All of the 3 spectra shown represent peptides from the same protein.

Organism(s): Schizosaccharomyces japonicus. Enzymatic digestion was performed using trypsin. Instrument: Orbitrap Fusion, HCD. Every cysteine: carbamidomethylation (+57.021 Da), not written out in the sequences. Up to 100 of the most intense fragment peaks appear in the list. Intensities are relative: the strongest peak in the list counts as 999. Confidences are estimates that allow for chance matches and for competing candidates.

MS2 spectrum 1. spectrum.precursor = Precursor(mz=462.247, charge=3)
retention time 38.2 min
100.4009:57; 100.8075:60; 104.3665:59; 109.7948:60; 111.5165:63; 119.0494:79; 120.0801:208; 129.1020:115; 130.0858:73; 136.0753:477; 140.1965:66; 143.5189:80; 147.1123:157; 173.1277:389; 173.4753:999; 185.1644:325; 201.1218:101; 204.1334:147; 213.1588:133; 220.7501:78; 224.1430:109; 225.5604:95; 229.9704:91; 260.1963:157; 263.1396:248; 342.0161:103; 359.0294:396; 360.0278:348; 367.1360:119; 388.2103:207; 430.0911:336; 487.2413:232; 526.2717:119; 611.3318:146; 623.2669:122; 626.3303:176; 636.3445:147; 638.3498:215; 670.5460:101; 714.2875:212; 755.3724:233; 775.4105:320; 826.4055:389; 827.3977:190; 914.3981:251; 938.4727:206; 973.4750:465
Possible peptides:
- YGIIYHSSFIGK - 99%
Fragment ions:
mz,ion
147.1123,y1 +K
204.1334,y2 +G
638.3498,y6
775.4105,y7 +H
388.2103,y7++
938.4727,y8 +Y
611.3318,y11++ +GII
129.1020,y1-H2O
130.0858,y1-NH3
120.0801,immonium F
136.0753,immonium Y

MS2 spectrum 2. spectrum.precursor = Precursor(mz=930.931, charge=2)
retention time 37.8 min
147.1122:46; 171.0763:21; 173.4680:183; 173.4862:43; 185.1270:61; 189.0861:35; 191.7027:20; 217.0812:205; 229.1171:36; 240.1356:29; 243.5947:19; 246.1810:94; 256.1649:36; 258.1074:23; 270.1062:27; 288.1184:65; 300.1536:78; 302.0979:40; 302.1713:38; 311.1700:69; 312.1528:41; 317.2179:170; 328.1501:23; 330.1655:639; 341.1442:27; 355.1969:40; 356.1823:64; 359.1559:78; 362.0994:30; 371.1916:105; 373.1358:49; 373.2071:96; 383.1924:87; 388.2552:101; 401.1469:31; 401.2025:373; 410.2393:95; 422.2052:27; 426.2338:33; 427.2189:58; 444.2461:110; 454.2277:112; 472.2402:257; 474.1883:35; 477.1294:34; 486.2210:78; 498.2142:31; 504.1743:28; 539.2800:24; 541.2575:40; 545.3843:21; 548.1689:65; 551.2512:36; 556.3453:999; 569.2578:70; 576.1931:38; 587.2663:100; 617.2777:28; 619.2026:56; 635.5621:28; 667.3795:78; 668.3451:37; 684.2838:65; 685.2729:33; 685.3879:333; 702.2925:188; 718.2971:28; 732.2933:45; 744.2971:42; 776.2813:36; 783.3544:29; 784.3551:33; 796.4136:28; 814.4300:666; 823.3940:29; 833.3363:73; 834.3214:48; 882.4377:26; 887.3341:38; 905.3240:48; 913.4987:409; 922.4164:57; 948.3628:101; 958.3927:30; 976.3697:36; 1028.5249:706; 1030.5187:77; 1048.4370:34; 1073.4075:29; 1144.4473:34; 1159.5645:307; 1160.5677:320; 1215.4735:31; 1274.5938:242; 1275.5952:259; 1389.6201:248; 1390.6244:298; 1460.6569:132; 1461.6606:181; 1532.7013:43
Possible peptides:
- TDLAADDMDVEEPAAAVK - 99%
Fragment ions:
mz,ion
147.1122,y1 +K
246.1810,y2 +V
317.2179,y3 +A
388.2552,y4 +A
556.3453,y6 +PA
685.3879,y7 +E
814.4300,y8 +E
913.4987,y9 +V
1028.5249,y10 +D
1159.5645,y11 +M
1274.5938,y12 +D
1389.6201,y13 +D
1460.6569,y14 +A
217.0812,b2 +TD
330.1655,b3 +L
401.2025,b4 +A
472.2402,b5 +A
587.2663,b6 +D
702.2925,b7 +D
833.3363,b8 +M
948.3628,b9 +D
667.3795,y7-H2O
796.4136,y8-H2O
312.1528,b3-H2O
383.1924,b4-H2O
454.2277,b5-H2O
569.2578,b6-H2O
684.2838,b7-H2O
189.0861,a2
302.1713,a3
373.2071,a4
444.2461,a5
922.4164,prec-NH3++
185.1270,internal LA
229.1171,internal DL
240.1356,internal PAA
256.1649,internal LAA
258.1074,internal AAD
300.1536,internal DLA
302.0979,internal ADD
311.1700,internal PAAA
362.0994,internal DDM
371.1916,internal DLAA
373.1358,internal AADD
410.2393,internal PAAAV
477.1294,internal DDMD
1160.5677,y11 iso1
1275.5952,y12 iso1
1390.6244,y13 iso1
1461.6606,y14 iso1

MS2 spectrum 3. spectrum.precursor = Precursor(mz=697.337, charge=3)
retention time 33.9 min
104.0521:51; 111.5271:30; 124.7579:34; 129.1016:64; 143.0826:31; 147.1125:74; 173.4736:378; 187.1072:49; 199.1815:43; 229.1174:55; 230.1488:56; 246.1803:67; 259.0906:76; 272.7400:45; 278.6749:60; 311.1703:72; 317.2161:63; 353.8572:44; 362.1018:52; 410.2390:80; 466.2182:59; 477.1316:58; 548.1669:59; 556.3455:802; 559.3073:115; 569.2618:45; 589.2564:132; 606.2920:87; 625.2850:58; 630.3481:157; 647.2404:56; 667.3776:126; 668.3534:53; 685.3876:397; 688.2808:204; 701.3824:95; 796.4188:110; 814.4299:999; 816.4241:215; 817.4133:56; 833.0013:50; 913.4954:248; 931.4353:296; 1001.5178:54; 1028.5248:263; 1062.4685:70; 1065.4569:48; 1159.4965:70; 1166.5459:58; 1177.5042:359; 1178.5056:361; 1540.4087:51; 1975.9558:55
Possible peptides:
- TKTDLAADDMDVEEPAAAVK - 99%
Fragment ions:
mz,ion
147.1125,y1 +K
246.1803,y2 +V
317.2161,y3 +A
556.3455,y6 +PAA
278.6749,y6++
685.3876,y7 +E
814.4299,y8 +E
913.4954,y9 +V
1028.5248,y10 +D
230.1488,b2 +TK
559.3073,b5 +TDL
630.3481,b6 +A
701.3824,b7 +A
931.4353,b9 +DD
466.2182,b9++
1062.4685,b10 +M
1177.5042,b11 +D
589.2564,b11++
129.1016,y1-H2O
667.3776,y7-H2O
668.3534,y7-NH3
796.4188,y8-H2O
1159.4965,b11-H2O
143.0826,internal AA
229.1174,internal DL
259.0906,internal EE
311.1703,internal PAAA
362.1018,internal DDM
410.2390,internal PAAAV
477.1316,internal DDMD
104.0521,immonium M
1178.5056,b11 iso1

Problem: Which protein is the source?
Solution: Nucleolar protein 56 (nop56, B6K2A9).

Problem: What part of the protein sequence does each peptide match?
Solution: YGIIYHSSFIGK (351-362), TKTDLAADDMDVEEPAAAVK (431-450), TDLAADDMDVEEPAAAVK (433-450).

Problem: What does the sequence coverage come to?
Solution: 6% (32 of 495 residues).